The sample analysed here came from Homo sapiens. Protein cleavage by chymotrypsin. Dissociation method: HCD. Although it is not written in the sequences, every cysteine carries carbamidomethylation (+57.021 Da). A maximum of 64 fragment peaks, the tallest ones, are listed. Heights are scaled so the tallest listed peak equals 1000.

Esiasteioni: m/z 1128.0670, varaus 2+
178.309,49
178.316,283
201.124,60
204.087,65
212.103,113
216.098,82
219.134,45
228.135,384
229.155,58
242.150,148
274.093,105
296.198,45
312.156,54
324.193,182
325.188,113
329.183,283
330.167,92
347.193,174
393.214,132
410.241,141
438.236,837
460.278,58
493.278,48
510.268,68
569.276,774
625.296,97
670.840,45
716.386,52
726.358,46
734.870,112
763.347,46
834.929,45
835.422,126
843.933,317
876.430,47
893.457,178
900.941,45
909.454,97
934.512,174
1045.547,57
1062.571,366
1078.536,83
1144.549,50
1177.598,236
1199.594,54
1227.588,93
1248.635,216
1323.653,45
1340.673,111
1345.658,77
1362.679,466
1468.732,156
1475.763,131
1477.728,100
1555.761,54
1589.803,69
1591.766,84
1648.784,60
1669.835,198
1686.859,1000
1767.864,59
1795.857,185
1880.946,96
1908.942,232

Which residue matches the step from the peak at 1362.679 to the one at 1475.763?
Observed difference: 113.084. Matching residue: leucine or isoleucine (L/I). Residue mass: 113.084.

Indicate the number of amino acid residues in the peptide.
Number of residues: 20.

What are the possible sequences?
{"[Gln->pyro-Glu]-QVLNMPNLNADQRNGFIQSL": 0.99}

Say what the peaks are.
- y2, 219.134
- y3, 347.193
- y4, 460.278
- y8, 934.512
- y9, 1062.571
- y10, 1177.598
- y11, 1248.635
- y12, 1362.679
- y13, 1475.763
- y14, 1589.803
- y15, 1686.859
- y15++, 843.933
- y16++, 909.454
- b3, 324.193
- b4, 438.236
- b5, 569.276
- b8, 893.457
- b10, 1078.536
- b13, 1477.728
- b14, 1591.766
- b15, 1648.784
- b16, 1795.857
- b17, 1908.942
- y2-H2O, 201.124
- y3-H2O, 329.183
- y3-NH3, 330.167
- y9-NH3, 1045.547
- y12-NH3, 1345.658
- y15-NH3, 1669.835
- y15-H2O++, 834.929
- y15-NH3++, 835.422
- y16-NH3++, 900.941
- b7-NH3, 763.347
- b8-NH3, 876.430
- a3, 296.198
- a4, 410.241
- a16, 1767.864
- a17, 1880.946
- internal PN, 212.103
- internal QS, 216.098
- internal LN, 228.135
- internal IQ, 242.150
- internal PNL, 325.188
- internal PNLNA, 510.268
- internal PNLNAD, 625.296